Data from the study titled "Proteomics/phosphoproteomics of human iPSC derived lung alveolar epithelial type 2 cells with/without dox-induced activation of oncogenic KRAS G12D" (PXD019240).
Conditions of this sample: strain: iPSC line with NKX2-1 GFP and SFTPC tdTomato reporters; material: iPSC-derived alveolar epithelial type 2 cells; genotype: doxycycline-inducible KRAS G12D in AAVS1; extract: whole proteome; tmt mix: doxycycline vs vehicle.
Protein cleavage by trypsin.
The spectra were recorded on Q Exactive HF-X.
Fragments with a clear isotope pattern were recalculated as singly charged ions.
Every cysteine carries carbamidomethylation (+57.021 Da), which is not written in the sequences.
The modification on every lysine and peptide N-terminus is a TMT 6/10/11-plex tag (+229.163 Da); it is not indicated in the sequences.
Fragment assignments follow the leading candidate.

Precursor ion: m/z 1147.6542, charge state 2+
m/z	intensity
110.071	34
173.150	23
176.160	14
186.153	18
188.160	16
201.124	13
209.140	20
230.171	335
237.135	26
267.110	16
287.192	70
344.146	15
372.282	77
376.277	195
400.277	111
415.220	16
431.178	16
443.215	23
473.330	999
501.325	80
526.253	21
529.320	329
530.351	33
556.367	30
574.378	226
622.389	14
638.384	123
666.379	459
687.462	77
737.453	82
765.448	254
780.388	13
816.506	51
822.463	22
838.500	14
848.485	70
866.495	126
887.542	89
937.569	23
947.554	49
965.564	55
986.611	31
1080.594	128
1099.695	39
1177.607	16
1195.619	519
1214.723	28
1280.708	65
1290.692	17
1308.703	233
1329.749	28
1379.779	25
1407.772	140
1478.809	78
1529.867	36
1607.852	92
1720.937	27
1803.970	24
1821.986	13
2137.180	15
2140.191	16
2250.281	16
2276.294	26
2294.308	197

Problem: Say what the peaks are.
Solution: y1 +K 376.277 | y2 +P 473.330 | y3 +T 574.378 | y4 +I 687.462 | y5 +E 816.506 | y6 +A 887.542 | y7 +V 986.611 | y8 +L 1099.695 | y9 +D 1214.723 | y10 +D 1329.749 | y12 +TV 1529.867 | b1 +G 287.192 | b2 +L 400.277 | b3 +E 529.320 | b4 +H 666.379 | b5 +V 765.448 | b6 +T 866.495 | b7 +V 965.564 | b8 +D 1080.594 | b9 +D 1195.619 | b10 +L 1308.703 | b11 +V 1407.772 | b12 +A 1478.809 | b13 +E 1607.852 | b14 +I 1720.937 | b15 +T 1821.986 | y3-18 556.367 | b6-18 848.485 | b7-18 947.554 | b9-18 1177.607 | b10-18 1290.692 | b15-18 1803.970 | a2 372.282 | a3 501.325 | a4 638.384 | a5 737.453 | a6 838.500 | a7 937.569 | a10 1280.708 | a11 1379.779 | p 2294.308 | internal VT 201.124 | internal HV-28 209.140 | internal HV 237.135 | internal EH 267.110 | internal DDL 344.146 | internal VTVD 415.220 | internal TVDD 431.178 | internal VDDL 443.215 | immonium H 110.071 | whole tag 230.171

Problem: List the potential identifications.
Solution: GLEHVTVDDLVAEITPK [secure]

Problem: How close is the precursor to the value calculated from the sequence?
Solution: The calculated m/z equals 1147.6540; accordingly, the error equals +0.1 ppm.

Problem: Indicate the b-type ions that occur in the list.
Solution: b1, b2, b3, b4, b5, b6, b7, b8, b9, b10, b11, b12, b13, b14 and b15.

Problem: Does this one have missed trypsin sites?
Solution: Missed sites: 0.

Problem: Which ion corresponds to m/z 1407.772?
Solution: m/z 1407.772 = b11; the first 11 residues (GLEHVTVDDLV), charge 1+.